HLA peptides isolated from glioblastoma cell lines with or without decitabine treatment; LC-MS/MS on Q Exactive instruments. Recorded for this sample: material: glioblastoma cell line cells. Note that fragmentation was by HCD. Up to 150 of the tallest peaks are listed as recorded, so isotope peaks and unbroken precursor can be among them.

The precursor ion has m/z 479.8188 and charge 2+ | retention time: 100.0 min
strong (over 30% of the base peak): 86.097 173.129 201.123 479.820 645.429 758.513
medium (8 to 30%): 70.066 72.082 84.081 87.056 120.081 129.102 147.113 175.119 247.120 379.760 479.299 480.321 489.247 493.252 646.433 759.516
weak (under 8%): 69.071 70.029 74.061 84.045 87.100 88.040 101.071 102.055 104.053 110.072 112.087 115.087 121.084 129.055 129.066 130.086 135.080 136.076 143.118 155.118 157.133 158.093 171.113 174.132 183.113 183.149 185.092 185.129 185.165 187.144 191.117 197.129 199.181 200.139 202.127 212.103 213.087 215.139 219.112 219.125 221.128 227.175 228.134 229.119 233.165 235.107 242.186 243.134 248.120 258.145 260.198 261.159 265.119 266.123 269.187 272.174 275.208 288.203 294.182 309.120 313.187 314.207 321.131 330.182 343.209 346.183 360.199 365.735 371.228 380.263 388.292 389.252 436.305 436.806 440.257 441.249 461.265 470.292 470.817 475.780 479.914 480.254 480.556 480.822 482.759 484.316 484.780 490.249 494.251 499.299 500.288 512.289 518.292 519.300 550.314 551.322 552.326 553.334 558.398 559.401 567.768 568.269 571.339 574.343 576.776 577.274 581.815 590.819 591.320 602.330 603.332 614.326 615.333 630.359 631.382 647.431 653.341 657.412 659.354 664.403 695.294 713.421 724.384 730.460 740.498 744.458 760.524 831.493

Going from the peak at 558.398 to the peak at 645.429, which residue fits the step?
The interval measures 87.031 and matches serine (S), residue mass 87.032.

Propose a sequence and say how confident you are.
1. SLLSGLLKK, probability 0.99

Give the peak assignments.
{"84.081": "Imm-K-NH3", "86.097": "Imm-L/I", "87.100": "Imm-L/I M+1", "129.102": "y1-H2O+", "130.086": "y1-NH3+", "143.118": "int(GL-CO)", "147.113": "y1+", "171.113": "int(GL)", "173.129": "a2+", "174.132": "a2+ M+1", "183.113": "b2-H2O+", "199.181": "int(LL-CO)", "201.123": "b2+", "202.127": "b2+ M+1", "227.175": "int(LL)", "242.186": "int(LK)", "258.145": "int(LSG)", "275.208": "y2+", "314.207": "b3+", "371.228": "int(LLSG)", "379.760": "y7++", "380.263": "y7++ M+1", "388.292": "y3+", "436.305": "y8++", "436.806": "y8++ M+1", "470.817": "p-H2O++", "479.820": "p++", "480.321": "p++ M+1", "480.822": "p++ M+2", "553.334": "b6-H2O+", "558.398": "y5+", "559.401": "y5+ M+1", "645.429": "y6+", "646.433": "y6+ M+1", "647.431": "y6+ M+2", "740.498": "y7-H2O+", "758.513": "y7+", "759.516": "y7+ M+1", "760.524": "y7+ M+2"}

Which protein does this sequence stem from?
RAC-alpha serine/threonine-protein kinase (AKT1, P31749), residues 378 to 386.

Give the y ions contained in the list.
y1, y2, y3, y5, y6, y7 and y8.

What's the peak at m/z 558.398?
The peak at m/z 558.398 comes from y5+, that is, the last 5 residues (GLLKK), charge 1+.

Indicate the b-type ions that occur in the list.
b2 and b3.